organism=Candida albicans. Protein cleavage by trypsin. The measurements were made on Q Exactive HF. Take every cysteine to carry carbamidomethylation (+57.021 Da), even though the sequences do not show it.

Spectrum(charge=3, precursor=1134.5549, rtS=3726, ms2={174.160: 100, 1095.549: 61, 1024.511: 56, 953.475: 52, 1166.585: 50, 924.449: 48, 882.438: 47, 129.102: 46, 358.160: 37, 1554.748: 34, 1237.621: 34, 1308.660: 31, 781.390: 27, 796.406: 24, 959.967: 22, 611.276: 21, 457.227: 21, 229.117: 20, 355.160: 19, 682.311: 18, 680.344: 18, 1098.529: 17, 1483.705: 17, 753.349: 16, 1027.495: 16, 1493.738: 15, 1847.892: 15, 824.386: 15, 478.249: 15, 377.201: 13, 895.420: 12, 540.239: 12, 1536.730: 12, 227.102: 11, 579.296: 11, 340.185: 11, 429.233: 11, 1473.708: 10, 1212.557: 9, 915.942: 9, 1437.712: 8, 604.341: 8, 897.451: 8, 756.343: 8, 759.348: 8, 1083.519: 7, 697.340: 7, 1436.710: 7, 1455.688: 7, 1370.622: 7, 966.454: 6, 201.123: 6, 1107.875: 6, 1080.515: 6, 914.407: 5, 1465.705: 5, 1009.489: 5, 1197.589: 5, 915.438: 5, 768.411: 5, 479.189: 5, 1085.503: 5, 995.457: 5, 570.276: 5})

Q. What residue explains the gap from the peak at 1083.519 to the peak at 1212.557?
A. That is a gap of 129.038, so it matches glutamate (E) (residue mass 129.043).

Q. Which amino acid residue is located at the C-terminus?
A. K, that is, lysine.

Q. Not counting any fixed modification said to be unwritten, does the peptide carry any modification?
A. Modifications to report: none.

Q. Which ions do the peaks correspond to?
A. 1095.549 is y11+; 1024.511 is y10+; 953.475 is y9+; 1166.585 is y12+; 924.449 is y20++; 882.438 is y8+; 129.102 is y1-H2O+; 358.160 is b3+; 1554.748 is b15+; 1237.621 is y13+; 1308.660 is y14+; 781.390 is y7+; 796.406 is b7+; 959.967 is y21++; 457.227 is b4+; 229.117 is b2+; 355.160 is internal PEQ; 680.344 is y6+; 1483.705 is b14+; 1493.738 is y17+; 1847.892 is y20+; 478.249 is y4+; 377.201 is y3+; 540.239 is internal PEQGGA; 1536.730 is b15-H2O+; 227.102 is internal PE; 579.296 is y5+; 340.185 is internal PEI; 429.233 is a4+; 1212.557 is b11+; 915.942 is y20-NH3++; 1437.712 is y16+ M+1; 897.451 is b8+; 1083.519 is b10+; 1436.710 is y16+; 1370.622 is b13+; 201.123 is a2+; 1465.705 is b14-H2O+; 915.438 is y20-H2O++; 768.411 is a7+; 570.276 is internal PEITE

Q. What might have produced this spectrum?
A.
- VEEVPEITEGETGLAPEQGGAAAAAAATTTTTTEK (99%)

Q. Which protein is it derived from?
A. RRM domain-containing protein (FOB64_006927, A0A8H6BR90), residues 71 to 105.

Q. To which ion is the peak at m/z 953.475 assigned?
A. The peak at m/z 953.475 is y9+: the last 9 residues (ATTTTTTEK), charge 1+.

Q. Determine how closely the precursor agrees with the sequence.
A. The calculated m/z is 1134.5529, so the error is +1.7 ppm.